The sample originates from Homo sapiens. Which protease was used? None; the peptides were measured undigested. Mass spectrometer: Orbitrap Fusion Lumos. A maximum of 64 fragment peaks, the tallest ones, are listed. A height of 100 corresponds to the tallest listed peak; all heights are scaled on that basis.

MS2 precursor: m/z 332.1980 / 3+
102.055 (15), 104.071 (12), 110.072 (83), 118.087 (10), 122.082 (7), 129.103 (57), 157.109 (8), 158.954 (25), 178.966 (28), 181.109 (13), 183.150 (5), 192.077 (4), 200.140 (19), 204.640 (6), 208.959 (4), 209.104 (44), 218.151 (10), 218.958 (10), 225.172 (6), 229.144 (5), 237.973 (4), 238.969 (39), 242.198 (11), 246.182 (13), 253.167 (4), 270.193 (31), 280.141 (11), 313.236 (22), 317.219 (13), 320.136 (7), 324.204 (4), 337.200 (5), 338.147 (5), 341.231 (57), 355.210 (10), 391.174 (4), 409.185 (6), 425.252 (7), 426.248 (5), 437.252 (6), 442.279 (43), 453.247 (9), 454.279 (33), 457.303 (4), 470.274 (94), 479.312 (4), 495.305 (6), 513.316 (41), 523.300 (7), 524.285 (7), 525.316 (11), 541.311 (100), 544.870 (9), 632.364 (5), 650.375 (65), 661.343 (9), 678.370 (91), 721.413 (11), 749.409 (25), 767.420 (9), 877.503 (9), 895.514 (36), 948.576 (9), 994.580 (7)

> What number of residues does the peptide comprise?
Residues: 9.

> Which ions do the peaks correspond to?
118.087 (y1 +V), 246.182 (y2 +K), 317.219 (y3 +A), 454.279 (y4 +H), 525.316 (y5 +A), 270.193 (b2 +RL), 341.231 (b3 +A), 470.274 (b4 +E), 541.311 (b5 +A), 678.370 (b6 +H), 749.409 (b7 +A), 877.503 (b8 +K), 437.252 (y4-NH3), 253.167 (b2-NH3), 324.204 (b3-NH3), 453.247 (b4-NH3), 523.300 (b5-H2O), 524.285 (b5-NH3), 661.343 (b6-NH3), 242.198 (a2), 313.236 (a3), 442.279 (a4), 513.316 (a5), 650.375 (a6), 721.413 (a7), 994.580 (precursor), 181.109 (internal AH-CO), 200.140 (internal AK), 209.104 (internal AH), 280.141 (internal AHA), 320.136 (internal EAH-H2O), 337.200 (internal HAK), 338.147 (internal EAH), 409.185 (internal AEAH), 102.055 (imm(E)), 110.072 (imm(H))

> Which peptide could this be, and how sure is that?
RLAEAHAKV
Est. probability: 99%

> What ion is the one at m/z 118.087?
m/z 118.087 is identified as y1, representing the last residue (V), charge 1+.